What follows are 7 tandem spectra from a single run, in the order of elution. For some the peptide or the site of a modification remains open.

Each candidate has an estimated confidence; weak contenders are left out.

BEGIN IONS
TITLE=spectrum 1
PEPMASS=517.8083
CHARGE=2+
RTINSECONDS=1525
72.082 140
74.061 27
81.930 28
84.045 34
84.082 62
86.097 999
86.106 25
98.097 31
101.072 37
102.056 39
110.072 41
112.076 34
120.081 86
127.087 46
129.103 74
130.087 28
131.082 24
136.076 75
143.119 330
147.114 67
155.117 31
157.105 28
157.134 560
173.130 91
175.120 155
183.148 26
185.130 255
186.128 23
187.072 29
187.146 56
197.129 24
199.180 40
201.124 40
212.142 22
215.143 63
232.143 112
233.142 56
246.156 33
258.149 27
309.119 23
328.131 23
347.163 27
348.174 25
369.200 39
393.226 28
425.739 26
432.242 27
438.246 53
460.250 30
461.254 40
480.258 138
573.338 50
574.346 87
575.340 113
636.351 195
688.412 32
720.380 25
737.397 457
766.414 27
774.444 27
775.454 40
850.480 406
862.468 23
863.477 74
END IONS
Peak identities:
74.061 Imm-T
86.097 Imm-L/I
120.081 Imm-F
157.134 a2
175.120 y1
185.130 b2
246.156 y2
369.200 y6 2+
393.226 y3
425.739 y7 2+
480.258 y4
636.351 y5
720.380 y6-NH3
737.397 y6
850.480 y7
Call: AIITK(+27.99)SFAR
Estimated probability: 0.90
Other possibilities: none

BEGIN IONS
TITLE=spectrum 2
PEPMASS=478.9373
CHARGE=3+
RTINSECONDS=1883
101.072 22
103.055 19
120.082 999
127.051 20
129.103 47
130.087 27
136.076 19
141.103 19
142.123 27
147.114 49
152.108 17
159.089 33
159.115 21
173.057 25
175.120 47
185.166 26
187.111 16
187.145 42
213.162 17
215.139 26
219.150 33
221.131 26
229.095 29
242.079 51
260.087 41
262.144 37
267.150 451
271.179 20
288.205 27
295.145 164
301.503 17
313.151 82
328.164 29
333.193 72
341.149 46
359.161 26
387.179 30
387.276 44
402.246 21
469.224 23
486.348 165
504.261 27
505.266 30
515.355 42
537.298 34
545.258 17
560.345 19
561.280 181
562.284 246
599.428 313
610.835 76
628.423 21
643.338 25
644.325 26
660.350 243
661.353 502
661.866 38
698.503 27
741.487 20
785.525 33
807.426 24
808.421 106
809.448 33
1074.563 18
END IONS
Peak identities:
101.072 Imm-Q
120.082 Imm-F
129.103 y1-H2O
130.087 y1-NH3
147.114 y1
187.145 a2
215.139 b2
262.144 y2
504.261 y4
537.298 y9 2+
610.835 y10 2+
661.353 y11 2+
1074.563 b9
Call: LTFAQLKEE(+14.02)VDK
Estimated probability: 0.45
Other possibilities: LTFAQLK(+14.02)EEVDK - 0.25; LTFAQLKE(+14.02)EVDK - 0.10; LTFAQLKEEVD(+14.02)K - 0.05
The fragments leave the site open.

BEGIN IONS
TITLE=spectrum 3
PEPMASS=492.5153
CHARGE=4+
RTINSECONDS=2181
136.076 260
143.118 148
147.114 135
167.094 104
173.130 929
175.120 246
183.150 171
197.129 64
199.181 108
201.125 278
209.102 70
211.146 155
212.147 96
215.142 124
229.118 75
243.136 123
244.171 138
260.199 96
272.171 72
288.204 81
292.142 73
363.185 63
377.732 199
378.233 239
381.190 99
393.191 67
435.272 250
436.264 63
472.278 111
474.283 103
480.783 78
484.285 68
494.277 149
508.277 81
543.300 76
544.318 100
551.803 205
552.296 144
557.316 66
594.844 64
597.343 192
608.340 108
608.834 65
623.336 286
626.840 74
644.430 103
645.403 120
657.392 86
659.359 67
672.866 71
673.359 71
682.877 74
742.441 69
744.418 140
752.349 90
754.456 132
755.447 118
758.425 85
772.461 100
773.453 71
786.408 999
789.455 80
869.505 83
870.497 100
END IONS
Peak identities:
175.120 y1
209.102 b2
292.142 b3-H2O
363.185 b4-H2O
381.190 b4
494.277 b5
508.277 y8 2+
551.803 y9 2+
608.340 y10 2+
672.866 y11 2+
752.349 b7
Call: HATALEELSEQLEQAK(+14.02)R
Estimated probability: 0.20
Other possibilities: HATALEELSE(+14.02)QLEQAKR - 0.10; HATALEELSEQLE(+14.02)QAKR - 0.10; something else - 0.60
The fragments leave the site open.

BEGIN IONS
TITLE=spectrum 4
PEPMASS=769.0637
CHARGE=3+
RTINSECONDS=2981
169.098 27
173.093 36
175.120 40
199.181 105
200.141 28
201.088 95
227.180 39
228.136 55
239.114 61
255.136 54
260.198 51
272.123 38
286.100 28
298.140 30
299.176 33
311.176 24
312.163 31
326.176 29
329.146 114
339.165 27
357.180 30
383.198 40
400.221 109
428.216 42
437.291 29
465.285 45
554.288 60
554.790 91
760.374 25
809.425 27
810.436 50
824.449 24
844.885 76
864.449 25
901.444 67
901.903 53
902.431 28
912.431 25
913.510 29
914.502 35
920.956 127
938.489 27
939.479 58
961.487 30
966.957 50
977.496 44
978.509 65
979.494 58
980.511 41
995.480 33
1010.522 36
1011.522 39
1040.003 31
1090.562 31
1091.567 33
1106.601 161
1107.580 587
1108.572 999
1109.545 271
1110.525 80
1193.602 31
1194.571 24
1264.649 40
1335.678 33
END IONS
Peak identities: none
Call: none found

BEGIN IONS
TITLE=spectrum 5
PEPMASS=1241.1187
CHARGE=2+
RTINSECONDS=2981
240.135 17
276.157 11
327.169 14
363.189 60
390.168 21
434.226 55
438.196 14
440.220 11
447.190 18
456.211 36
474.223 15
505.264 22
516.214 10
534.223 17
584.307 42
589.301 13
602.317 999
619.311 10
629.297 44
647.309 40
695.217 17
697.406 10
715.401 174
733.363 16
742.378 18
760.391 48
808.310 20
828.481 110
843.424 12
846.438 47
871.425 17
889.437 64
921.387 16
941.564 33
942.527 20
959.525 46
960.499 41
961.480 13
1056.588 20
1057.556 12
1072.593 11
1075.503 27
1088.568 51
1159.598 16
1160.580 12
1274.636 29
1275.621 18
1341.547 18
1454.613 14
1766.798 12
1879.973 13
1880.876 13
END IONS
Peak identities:
240.135 internal PAA
276.157 y2
327.169 internal PAAS
363.189 y3
390.168 internal PYE
434.226 y4
447.190 internal PYEG
456.211 internal PAASE
505.264 y5
534.223 internal PYEGS
584.307 y6-H2O
589.301 b5
602.317 y6
629.297 b6-NH3
647.309 internal PYEGSI
715.401 y7
828.481 y8
846.438 b8
941.564 y9
959.525 b9
1056.588 y10
1088.568 b10
1159.598 b11
1274.636 b12
Call: AKPYEGSILEADC(+47.98)DILIPAASEK
Estimated probability: 0.90
Other possibilities: none

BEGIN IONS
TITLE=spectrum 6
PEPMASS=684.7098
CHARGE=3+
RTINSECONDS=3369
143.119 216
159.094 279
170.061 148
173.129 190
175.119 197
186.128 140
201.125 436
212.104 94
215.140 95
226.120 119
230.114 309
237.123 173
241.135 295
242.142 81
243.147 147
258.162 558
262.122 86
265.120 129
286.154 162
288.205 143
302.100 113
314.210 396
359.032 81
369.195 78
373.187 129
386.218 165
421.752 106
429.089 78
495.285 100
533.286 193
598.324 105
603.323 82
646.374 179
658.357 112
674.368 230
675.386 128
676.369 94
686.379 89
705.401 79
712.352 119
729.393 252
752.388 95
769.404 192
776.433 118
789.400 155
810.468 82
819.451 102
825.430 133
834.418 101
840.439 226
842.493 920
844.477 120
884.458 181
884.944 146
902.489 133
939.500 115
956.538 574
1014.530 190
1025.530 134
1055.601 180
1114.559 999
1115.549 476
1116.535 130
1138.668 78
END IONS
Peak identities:
143.119 a1
226.120 internal AGP
495.285 b4
658.357 b5
705.401 y7-CH4SO
729.393 b6
752.388 y7-NH3
769.404 y7
840.439 y8
842.493 b7
884.458 y17-NH3 2+
939.500 y9
1014.530 b9
Call: (+57.02)-IPNIYAIGDVVAGPM(+15.99)LAHK
Estimated probability: 0.35
Other possibilities: something else - 0.65

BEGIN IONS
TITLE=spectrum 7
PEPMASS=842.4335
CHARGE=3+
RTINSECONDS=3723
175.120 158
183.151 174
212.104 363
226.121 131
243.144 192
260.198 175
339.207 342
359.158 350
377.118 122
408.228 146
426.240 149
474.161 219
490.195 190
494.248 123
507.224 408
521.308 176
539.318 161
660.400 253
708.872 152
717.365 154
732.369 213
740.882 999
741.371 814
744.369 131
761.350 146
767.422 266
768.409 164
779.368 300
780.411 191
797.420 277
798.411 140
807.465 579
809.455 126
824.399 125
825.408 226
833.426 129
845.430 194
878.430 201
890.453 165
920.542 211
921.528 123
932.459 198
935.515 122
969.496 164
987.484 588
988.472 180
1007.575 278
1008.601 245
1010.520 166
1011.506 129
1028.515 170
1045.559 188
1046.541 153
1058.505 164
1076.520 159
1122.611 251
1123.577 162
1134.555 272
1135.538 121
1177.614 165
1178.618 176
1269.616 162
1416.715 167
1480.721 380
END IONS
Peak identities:
260.198 y2
339.207 internal PIQ
377.118 internal NM(+15.99)D
426.240 internal PIQS
490.195 b4-NH3
507.224 b4
539.318 internal PIQSL
660.400 y6
708.872 y13-CH4SO 2+
717.365 b6
732.369 y13-NH3 2+
740.882 y13 2+
797.420 y14 2+
807.465 y7
845.430 b7
920.542 y8
932.459 b8
1007.575 y9
1028.515 b9-NH3
1045.559 b9
1122.611 y10
1269.616 y11
1480.721 y13
Call: LC(+47.98)NKPIQSLPNM(+15.99)DSIFSEALLK
Estimated probability: 0.70
Other possibilities: LC(+47.98)NKPIQSLP(+15.99)NMDSIFSEALLK - 0.10; something else - 0.20
The fragments leave the site open.

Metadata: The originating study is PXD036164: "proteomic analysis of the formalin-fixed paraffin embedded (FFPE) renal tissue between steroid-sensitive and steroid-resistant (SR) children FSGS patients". The specimen is from Homo sapiens. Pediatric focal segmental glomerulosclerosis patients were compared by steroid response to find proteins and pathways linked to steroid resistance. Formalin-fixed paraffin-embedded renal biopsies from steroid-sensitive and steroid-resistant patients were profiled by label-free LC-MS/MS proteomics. Conditions of this sample: material: kidney biopsy, formalin-fixed paraffin-embedded; clinical group: focal segmental glomerulosclerosis (children). The peptides result from digestion with trypsin. Mass spectrometer Q Exactive HF, fragmentation HCD.